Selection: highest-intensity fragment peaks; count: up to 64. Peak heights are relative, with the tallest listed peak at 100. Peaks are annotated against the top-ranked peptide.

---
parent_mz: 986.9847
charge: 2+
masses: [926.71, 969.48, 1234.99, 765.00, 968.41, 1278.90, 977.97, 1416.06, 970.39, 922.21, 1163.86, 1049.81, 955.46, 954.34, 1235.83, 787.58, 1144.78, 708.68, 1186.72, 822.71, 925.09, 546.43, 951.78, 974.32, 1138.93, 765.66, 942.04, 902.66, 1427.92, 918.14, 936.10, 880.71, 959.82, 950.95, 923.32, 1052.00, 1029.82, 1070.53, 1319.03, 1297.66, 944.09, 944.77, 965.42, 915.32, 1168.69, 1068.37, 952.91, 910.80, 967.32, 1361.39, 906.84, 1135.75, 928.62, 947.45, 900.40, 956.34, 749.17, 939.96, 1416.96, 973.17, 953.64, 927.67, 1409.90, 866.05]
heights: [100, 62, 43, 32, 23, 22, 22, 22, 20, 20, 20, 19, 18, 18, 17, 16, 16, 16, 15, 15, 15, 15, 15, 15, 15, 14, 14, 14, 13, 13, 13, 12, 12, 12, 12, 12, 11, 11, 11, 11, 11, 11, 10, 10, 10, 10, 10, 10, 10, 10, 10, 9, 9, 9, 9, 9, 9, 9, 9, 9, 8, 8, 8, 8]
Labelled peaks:
- y5, 546.43
- y12^2+, 708.68
- y13^2+, 765.00
- y7, 787.58
- y14^2+, 822.71
- y8, 902.66
- y9, 1049.81
- y10, 1163.86
- b10-18, 1168.69
- b10, 1186.72
- y11, 1278.90
- b11-17, 1297.66
- b12-18, 1409.90
- y12, 1416.06
- y12 iso1, 1416.96
- b12, 1427.92
Candidates:
1) ESIDLHDNFDQISLAQK (confidence 99%)
Modifications: none; Elemental formula: C85H133N23O31; Precursor error: +0.5 ppm; Bond coverage: 9 of 16; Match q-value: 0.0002; Neutral mass: 1971.955 Da

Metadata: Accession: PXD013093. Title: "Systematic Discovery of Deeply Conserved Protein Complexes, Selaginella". The sample derives from Selaginella moellendorffii. Sample conditions: run type: fraction series; material: green tissue; extract: native protein extract, size exclusion chromatography; fraction: SEC fraction 05. Digestion was done with trypsin. MS used: Orbitrap Fusion Lumos. Low-resolution MS/MS; allow 0.5 m/z on fragment masses.